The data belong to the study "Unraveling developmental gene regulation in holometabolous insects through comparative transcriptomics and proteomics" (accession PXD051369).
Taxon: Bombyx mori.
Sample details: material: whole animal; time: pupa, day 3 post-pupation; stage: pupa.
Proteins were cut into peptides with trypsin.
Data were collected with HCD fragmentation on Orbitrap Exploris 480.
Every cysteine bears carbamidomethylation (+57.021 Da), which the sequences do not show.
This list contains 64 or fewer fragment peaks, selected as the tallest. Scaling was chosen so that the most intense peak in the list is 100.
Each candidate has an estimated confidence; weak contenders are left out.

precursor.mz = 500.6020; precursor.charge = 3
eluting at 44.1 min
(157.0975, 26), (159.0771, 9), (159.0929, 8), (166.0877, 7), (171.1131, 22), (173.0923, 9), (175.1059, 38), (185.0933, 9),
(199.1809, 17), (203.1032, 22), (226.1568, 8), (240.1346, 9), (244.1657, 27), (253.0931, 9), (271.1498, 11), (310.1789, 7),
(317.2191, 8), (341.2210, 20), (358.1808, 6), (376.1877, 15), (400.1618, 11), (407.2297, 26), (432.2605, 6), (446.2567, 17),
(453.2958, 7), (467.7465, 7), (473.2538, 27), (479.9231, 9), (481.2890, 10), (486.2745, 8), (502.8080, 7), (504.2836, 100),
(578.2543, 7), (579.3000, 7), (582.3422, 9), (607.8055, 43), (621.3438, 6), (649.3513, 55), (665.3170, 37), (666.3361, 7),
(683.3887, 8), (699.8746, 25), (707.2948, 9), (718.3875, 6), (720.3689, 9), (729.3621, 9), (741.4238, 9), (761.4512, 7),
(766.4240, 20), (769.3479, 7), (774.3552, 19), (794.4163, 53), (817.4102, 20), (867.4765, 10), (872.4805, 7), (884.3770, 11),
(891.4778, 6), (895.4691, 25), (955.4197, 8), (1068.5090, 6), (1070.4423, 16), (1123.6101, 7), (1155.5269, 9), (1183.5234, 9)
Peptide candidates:
  TTGGRPLPSEPPYK (99%)
Molecular formula: C67H106N18O21
Monoisotopic mass: 1498.7780 Da
Matched intensity: 36%
Organism: Bombyx mori
Measured neutral mass: 1498.784 Da
Stretches of unproven order: G3-R5, P6-L7, Y13-K14
Identified fragments: 175.1059 [a2] | 185.0933 [b2-H2O] | 203.1032 [b2] | 310.1789 [y2] | 407.2297 [y3] | 473.2538 [b5] | 486.2745 [y4-H2O] | 504.2836 [y4] | 649.3513 [y12++] | 683.3887 [b7] | 699.8746 [y13++] | 720.3689 [y6] | 817.4102 [y7] | 867.4765 [b9]